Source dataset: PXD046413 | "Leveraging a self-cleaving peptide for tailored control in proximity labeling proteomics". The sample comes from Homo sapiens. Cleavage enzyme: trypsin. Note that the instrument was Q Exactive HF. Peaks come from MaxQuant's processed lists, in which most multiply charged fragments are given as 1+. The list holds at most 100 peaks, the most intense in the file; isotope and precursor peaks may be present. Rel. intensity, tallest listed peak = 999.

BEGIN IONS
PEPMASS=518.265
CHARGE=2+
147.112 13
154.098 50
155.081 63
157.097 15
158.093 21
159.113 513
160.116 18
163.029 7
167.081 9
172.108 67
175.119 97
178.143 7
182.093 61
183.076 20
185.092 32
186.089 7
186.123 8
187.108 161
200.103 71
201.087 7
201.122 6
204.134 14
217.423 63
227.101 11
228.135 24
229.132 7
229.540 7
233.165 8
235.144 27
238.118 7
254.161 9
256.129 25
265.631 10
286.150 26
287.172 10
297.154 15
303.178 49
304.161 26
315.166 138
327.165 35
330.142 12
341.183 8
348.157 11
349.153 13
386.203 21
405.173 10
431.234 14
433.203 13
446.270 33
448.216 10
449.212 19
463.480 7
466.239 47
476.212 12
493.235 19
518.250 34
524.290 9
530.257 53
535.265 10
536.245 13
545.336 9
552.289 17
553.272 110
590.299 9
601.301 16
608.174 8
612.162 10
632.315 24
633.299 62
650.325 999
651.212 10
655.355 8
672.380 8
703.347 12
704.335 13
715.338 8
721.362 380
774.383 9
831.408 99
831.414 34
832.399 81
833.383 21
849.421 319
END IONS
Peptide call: GSGIQW[Trp->Kynurenin]DLR
Assignment confidence: 75%
Lower-ranked matches: SVAQFQAER 5%
Fragment assignments for the leading candidate: 158.09 [y1-NH3] | 175.12 [y1] | 287.17 [a4] | 297.15 [y4++] | 315.17 [b4] | 386.20 [y3-NH3] | 633.30 [b6] | 703.35 [y5-H2O] | 704.34 [y5-NH3] | 721.36 [y5]